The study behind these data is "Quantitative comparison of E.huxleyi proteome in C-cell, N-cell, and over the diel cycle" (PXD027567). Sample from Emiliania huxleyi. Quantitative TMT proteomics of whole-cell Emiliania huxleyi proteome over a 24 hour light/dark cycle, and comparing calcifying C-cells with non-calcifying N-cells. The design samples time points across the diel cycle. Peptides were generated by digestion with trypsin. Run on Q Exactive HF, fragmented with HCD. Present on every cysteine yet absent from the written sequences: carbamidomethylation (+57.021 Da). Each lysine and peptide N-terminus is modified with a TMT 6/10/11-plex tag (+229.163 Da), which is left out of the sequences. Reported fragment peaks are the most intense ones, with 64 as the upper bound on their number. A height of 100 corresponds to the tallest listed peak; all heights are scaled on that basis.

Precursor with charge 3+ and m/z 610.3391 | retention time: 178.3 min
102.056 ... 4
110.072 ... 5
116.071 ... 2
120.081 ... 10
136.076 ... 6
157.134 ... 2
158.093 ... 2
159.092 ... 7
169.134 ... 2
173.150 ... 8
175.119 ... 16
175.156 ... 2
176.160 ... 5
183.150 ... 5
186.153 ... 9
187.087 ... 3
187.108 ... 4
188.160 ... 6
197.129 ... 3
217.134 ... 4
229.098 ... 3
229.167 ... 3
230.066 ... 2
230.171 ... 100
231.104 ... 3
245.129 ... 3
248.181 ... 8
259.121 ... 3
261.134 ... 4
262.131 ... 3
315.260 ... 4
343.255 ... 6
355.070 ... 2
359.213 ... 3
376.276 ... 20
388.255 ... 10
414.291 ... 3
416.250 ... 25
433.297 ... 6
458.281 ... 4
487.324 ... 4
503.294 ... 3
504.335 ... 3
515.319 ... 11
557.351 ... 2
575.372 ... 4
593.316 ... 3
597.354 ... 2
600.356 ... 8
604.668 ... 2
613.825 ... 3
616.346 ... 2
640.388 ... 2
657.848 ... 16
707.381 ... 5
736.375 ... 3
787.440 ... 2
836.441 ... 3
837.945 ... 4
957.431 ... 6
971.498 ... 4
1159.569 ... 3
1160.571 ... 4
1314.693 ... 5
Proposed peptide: WVPFVSASEAQK plus a sodium ion in place of a proton (+21.982 Da), site not determined (prob. 0.90)
Peak annotations: {"immonium F": 120.081, "immonium W": 159.092, "whole tag": 230.171, "y1+": 376.276, "a1+": 388.255, "b1+": 416.250, "a2+": 487.324, "y2+": 504.335, "b2+": 515.319, "y3+": 575.372, "prec-NH3+++": 604.668, "y10++": 657.848, "y11++": 707.381, "y7+": 971.498, "y10+": 1314.693}